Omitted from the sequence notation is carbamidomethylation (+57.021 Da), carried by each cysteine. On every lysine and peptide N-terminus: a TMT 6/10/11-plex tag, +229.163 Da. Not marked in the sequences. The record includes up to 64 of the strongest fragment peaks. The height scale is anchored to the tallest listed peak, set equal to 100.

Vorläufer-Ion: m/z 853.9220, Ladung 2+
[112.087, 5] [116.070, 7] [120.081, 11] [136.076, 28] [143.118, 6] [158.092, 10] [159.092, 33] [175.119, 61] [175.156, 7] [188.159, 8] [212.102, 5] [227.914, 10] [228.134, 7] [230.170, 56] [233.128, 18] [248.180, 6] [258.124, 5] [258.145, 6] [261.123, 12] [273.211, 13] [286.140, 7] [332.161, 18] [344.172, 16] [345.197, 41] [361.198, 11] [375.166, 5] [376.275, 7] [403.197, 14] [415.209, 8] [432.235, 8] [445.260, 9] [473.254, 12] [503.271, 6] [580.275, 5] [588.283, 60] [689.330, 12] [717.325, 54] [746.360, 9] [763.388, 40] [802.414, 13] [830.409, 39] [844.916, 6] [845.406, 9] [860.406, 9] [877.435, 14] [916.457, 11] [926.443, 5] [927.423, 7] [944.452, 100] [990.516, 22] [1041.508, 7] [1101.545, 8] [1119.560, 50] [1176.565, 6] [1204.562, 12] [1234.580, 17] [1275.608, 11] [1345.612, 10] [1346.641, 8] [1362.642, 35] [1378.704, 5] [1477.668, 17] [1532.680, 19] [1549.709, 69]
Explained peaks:
ion	m/z
y1	175.119
y2	361.198
y3	432.235
y4	503.271
y6	763.388
y7	877.435
y8	990.516
y9	1119.560
y10	1234.580
y11	1362.642
b1	345.197
b2	473.254
b3	588.283
b4	717.325
b5	830.409
b6	944.452
b7	1041.508
b8	1204.562
b9	1275.608
b10	1346.641
y1-NH3	158.092
y2-NH3	344.172
y3-NH3	415.209
y6-NH3	746.360
y7-NH3	860.406
y9-H2O	1101.545
y11-NH3	1345.612
b6-H2O	926.443
b6-NH3	927.423
a2	445.260
a4	689.330
a5	802.414
a6	916.457
a8	1176.565
prec-H2O 2+	844.916
prec-NH3 2+	845.406
internal NP	212.102
internal LN	228.134
internal PY-CO	233.128
internal AW	258.124
internal PY	261.123
internal PYA	332.161
internal NPY	375.166
internal PYAA	403.197
R-NH3 immonium	112.087
Y immonium	136.076
W immonium	159.092
cleaved tag	230.170
Top candidate: DQDELNPYAAWR
How sure: confident, 99%
Close rivals: nothing close
Molecular formula: C73[13C]4H112N19[15N]O24
Mass error: +1.8 ppm
Share of listed intensity explained: 83%
Cleavages seen: 11 of 11
From protein: Mitochondrial import inner membrane translocase subunit TIM44 (TIMM44, O43615)
Residues: 428-439
Observed mass: 1705.829 Da

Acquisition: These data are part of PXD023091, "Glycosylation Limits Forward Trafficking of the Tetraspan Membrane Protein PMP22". Species: Homo sapiens. Sample conditions: strain: HEK293; material: cell lysate; treatment: anti-myc co-immunoprecipitation (PMP22 bait); extract: anti-myc immunoprecipitate; method: TMT 6-plex, MudPIT LC-MS/MS. Enzyme used for proteolysis: trypsin. Fragmentation technique: HCD.